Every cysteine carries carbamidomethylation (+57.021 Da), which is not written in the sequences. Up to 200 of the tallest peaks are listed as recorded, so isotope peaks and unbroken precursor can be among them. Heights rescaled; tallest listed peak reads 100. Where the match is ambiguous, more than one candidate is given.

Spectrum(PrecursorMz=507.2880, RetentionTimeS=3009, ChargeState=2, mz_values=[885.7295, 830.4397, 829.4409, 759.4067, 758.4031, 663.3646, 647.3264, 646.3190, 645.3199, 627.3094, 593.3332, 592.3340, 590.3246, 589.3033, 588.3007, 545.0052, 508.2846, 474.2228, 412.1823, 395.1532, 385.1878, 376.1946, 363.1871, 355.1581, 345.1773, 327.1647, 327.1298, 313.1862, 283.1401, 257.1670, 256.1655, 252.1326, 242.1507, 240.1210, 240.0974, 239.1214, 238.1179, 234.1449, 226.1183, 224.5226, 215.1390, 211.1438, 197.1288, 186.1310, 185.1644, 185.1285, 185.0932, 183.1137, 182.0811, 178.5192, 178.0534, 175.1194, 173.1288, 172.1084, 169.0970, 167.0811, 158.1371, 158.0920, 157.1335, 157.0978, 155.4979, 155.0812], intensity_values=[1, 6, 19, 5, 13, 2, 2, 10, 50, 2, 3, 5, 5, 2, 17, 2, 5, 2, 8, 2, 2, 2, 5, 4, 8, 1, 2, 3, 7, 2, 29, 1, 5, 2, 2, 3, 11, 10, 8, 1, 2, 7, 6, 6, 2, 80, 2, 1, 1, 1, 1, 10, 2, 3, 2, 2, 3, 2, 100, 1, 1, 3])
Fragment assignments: y2 +SK 234.1449, y3 +E 363.1871, y5 +PQ 588.3007, y6 +G 645.3199, y7 +I 758.4031, y8 +A 829.4409, b2 +AL 185.1285, b3 +A 256.1655, y3-H2O 345.1773, y4-NH3 474.2228, y6-H2O 627.3094, a2 157.1335, internal GP 155.0812, internal PQ 226.1183, internal AIG 242.1507, internal GPQ 283.1401, internal PQE 355.1581, internal GPQE 412.1823, a2 13C 158.1371, b2 13C 186.1310, b3 13C 257.1670, y5 13C 589.3033, y6 13C 646.3190, y6 13C2 647.3264, y7 13C 759.4067, y8 13C 830.4397
Putative peptide: ALAIGPQESK (prob. 99%)
PTMs: none; Elemental formula: C44H76N12O15; Theoretical neutral mass: 1012.5553 Da; Protein match: Rab11 family-interacting protein 5 (Rab11fip5, Q6ZQ33); Species: Mus musculus; Observed mass: 1012.561 Da

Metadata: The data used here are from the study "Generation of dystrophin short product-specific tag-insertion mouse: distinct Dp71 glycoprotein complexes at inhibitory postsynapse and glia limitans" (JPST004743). Sampled organism(s): Mus musculus. The study built a mouse with a hemagglutinin (HA) tag inserted specifically into the short dystrophin product Dp71, to follow native Dp71 expression in the brain. Anti-HA pull-downs were used to find Dp71 binding partners in synaptic and glial complexes. The one run deposited comes from the tag-insertion (transgenic) mouse. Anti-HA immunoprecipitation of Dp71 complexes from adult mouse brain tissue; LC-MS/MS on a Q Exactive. Peptides were generated by digestion with trypsin. Which instrument and fragmentation? Q Exactive and HCD.